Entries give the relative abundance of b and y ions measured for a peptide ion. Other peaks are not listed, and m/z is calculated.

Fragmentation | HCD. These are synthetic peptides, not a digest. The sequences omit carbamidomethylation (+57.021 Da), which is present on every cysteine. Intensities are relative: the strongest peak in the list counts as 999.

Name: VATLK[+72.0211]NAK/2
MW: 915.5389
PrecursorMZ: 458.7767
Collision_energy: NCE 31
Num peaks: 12
147.113 544 y(1)
171.113 550 b(2)
218.150 57 y(2)
272.160 56 b(3)
323.200 29 y(5)^2+
332.193 139 y(3)
373.724 79 y(6)^2+
385.245 27 b(4)
532.309 477 y(4)
645.393 229 y(5)
746.441 999 y(6)
817.478 491 y(7)

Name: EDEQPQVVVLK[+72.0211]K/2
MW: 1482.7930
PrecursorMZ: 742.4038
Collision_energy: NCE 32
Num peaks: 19
147.113 346 y(1)
245.077 352 b(2)
347.229 231 y(2)
374.119 231 b(3)
460.313 411 y(3)
491.818 309 y(8)^2+
502.178 109 b(4)
559.381 278 y(4)
620.369 6 y(10)^2+
658.450 204 y(5)
727.289 19 b(6)
757.518 189 y(6)
826.358 10 b(7)
885.577 38 y(7)
925.426 9 b(8)
982.630 999 y(8)
1024.495 26 b(9)
1110.688 26 y(9)
1239.731 56 y(10)

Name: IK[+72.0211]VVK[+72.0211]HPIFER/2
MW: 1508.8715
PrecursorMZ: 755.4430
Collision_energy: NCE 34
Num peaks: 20
175.119 365 y(1)
304.162 42 y(2)
314.207 941 b(2)
399.716 34 y(6)^2+
413.276 507 b(3)
451.230 108 y(3)
499.775 54 y(7)^2+
512.344 149 b(4)
549.309 60 y(8)^2+
564.314 57 y(4)
598.843 127 y(9)^2+
661.367 960 y(5)
698.901 180 y(10)^2+
712.460 107 b(5)
798.426 711 y(6)
849.519 71 b(6)
998.542 612 y(7)
1097.610 755 y(8)
1196.679 999 y(9)
1396.795 49 y(10)

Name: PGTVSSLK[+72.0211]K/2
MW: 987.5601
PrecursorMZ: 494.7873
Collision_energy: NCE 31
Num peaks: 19
147.113 495 y(1)
155.081 818 b(2)
256.129 588 b(3)
347.229 525 y(2)
355.198 172 b(4)
367.226 16 y(6)^2+
417.750 5 y(7)^2+
421.735 4 b(8)^2+
442.230 71 b(5)
446.261 11 y(8)^2+
460.313 130 y(3)
529.262 22 b(6)
547.345 237 y(4)
634.377 977 y(5)
642.346 45 b(7)
733.445 427 y(6)
834.493 455 y(7)
842.462 17 b(8)
891.515 999 y(8)

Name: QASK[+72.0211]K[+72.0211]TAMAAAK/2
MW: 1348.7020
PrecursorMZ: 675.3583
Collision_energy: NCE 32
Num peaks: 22
147.113 547 y(1)
200.103 324 b(2)
218.150 515 y(2)
287.135 236 b(3)
289.187 313 y(3)
360.224 263 y(4)
430.230 23 b(7)^2+
432.236 64 y(8)^2+
487.251 138 b(4)
491.265 109 y(5)
495.750 48 b(8)^2+
532.294 142 y(9)^2+
562.302 363 y(6)
575.810 77 y(10)^2+
602.306 29 b(11)^2+
663.349 999 y(7)
687.367 57 b(5)
859.452 25 b(7)
863.466 679 y(8)
1063.582 142 y(9)
1150.614 278 y(10)
1221.651 20 y(11)